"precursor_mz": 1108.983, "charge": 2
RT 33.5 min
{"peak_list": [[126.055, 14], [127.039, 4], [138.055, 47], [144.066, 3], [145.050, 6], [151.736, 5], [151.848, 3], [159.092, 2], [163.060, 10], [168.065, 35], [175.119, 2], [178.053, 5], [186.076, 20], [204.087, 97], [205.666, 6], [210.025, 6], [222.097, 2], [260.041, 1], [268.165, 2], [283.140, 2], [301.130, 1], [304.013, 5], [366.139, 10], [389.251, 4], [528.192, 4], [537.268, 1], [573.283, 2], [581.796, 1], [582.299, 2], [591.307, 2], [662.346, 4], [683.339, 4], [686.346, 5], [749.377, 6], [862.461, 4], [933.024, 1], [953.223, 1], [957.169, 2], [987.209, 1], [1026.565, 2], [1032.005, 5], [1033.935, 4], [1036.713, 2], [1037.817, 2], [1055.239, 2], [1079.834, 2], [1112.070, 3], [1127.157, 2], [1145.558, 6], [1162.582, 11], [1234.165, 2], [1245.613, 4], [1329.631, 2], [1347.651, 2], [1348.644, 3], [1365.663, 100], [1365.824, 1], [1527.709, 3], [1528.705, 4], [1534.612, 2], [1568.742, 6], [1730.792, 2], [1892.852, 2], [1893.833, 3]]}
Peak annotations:
175.119	y1
389.251	y3
591.307	y5
662.346	y6
749.377	y7
862.461	y8
301.130	b2
138.055	ox HexNAc fragment
144.066	ox HexNAc fragment
168.065	ox HexNAc-2H2O
186.076	ox HexNAc-H2O
204.087	ox HexNAc
366.139	ox HexHexNAc
528.192	ox Hex2HexNAc
581.796	Y0^2+
683.339	Y1^2+
1162.582	Y0
1365.663	Y1
1568.742	Y2
1730.792	Y3
1892.852	Y4
159.092	imm W
582.299	Y0^2+ isotope
Proposed peptide: WN[+1054.3700]LSASDITR, fairly high
Modified residues: an N-glycan of composition HexNAc2Hex4 on N2
Formula: C90H145N17O47
Calculated monoisotopic mass: 2215.9479 Da
Cleavages seen: 6 of 9
Protein: Astacin-like metalloendopeptidase (ASTL, Q6HA08)
Organism: Homo sapiens
Observed mass: 2215.951 Da

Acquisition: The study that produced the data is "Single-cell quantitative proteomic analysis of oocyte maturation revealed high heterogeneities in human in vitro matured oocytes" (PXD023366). The sample was sourced from Homo sapiens. Experimental condition: material: oocyte (single cell); time: metaphase II; treatment: in vitro maturation. Enzyme: trypsin. Instrument and fragmentation method: Q Exactive HF, HCD.